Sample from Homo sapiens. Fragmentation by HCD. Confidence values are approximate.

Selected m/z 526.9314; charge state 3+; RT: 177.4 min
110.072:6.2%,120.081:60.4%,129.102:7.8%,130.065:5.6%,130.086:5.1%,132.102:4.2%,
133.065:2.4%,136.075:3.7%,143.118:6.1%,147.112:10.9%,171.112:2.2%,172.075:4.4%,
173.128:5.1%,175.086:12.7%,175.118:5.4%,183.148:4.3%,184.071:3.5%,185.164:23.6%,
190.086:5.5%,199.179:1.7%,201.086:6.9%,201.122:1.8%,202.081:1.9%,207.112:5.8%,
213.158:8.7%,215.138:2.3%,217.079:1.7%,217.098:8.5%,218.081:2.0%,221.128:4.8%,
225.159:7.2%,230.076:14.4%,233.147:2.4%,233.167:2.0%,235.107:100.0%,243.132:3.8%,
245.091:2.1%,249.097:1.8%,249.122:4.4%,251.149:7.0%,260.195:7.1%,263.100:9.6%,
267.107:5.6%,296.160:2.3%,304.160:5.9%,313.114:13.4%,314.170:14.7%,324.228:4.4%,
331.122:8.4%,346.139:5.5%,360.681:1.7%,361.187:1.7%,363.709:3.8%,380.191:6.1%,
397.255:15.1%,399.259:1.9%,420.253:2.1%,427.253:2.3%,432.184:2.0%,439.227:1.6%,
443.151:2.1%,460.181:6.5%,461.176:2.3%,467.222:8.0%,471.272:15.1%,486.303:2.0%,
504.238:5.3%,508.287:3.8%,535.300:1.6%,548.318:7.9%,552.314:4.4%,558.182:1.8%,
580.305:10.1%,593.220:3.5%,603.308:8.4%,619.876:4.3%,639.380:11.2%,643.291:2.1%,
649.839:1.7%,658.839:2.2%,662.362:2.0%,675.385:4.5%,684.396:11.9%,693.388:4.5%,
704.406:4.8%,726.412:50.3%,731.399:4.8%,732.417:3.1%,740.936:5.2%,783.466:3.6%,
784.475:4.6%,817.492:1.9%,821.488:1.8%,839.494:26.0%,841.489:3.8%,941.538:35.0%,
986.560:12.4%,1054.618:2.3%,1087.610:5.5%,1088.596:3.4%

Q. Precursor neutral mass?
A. 1577.772 Da, calculated as (m/z − 1.00728) × 3.

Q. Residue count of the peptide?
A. Number of residues: 13.

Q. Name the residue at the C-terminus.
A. It is lysine (K).

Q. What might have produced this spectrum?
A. {"DFNDTFLSIEHLK": 0.99}

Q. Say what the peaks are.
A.
H immonium	110.072
F immonium	120.081
y1-H2O	129.102
y1-NH3	130.086
y1	147.112
LS-CO internal	173.128
LS internal	201.122
ND-CO internal	202.081
IE-CO internal	215.138
TF-CO internal	221.128
ND internal	230.076
a2	235.107
IE internal	243.132
b2-H2O	245.091
EH-H2O internal	249.097
TF internal	249.122
HL internal	251.149
y2	260.195
b2	263.100
EH internal	267.107
NDT-H2O internal	313.114
NDT internal	331.122
y6++	363.709
IEH internal	380.191
y3	397.255
y7++	420.253
SIEH internal	467.222
y4-H2O	508.287
y9-H2O++	535.300
b5	593.220
y5	639.380
y11-H2O++	649.839
y11++	658.839
y6	726.412
y7-H2O	821.488
y7	839.494
y8	986.560
y9	1087.610